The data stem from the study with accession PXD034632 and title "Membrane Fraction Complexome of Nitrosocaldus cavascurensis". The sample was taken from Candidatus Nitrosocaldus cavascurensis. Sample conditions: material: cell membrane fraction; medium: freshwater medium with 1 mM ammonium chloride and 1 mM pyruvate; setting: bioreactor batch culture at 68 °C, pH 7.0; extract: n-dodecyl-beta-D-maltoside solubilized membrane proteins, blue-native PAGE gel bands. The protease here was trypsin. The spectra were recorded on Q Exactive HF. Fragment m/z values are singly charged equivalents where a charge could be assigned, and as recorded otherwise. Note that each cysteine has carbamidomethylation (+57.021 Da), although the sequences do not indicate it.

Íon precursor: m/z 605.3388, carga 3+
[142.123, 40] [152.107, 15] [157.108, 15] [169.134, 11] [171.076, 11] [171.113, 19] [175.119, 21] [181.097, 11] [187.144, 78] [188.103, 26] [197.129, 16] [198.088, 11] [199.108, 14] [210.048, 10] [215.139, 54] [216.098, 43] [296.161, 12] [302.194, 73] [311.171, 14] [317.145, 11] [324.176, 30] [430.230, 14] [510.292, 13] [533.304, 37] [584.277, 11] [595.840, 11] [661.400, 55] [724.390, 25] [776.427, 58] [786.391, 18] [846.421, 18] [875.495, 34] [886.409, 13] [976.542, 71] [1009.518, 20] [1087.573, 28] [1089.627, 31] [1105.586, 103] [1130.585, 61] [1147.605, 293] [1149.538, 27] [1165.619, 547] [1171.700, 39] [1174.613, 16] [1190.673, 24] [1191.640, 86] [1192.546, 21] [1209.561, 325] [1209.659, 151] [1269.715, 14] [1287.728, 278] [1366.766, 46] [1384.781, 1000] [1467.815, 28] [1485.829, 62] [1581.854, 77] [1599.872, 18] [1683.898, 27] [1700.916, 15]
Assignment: LTNTPPTLTVDKSTVAR
Assignment confidence: near certain
Mods: none | Molecular formula: C78H136N22O27 | Precursor mass error: +0.0 ppm | Protein match: Putative Surface associated S-layer protein (NCAV_0187, A0A2K5AP30) | Residues: 431-447 | Measured neutral mass: 1812.995 Da
Fragment matches:
175.119,y1
533.304,y5
661.400,y6
776.427,y7
875.495,y8
976.542,y9
1089.627,y10
1190.673,y11
595.840,y11++
1287.728,y12
1384.781,y13
1485.829,y14
1599.872,y15
1700.916,y16
215.139,b2
430.230,b4
157.108,y1-H2O
1269.715,y12-H2O
1366.766,y13-H2O
1467.815,y14-H2O
1581.854,y15-H2O
1683.898,y16-NH3
197.129,b2-H2O
311.171,b3-H2O
187.144,a2
171.113,VA internal
181.097,TP-H2O internal
188.103,TN-CO internal
198.088,TN-H2O internal
199.108,TP internal
216.098,TN internal
296.161,TPP internal
317.145,TNT internal
510.292,PPTLT internal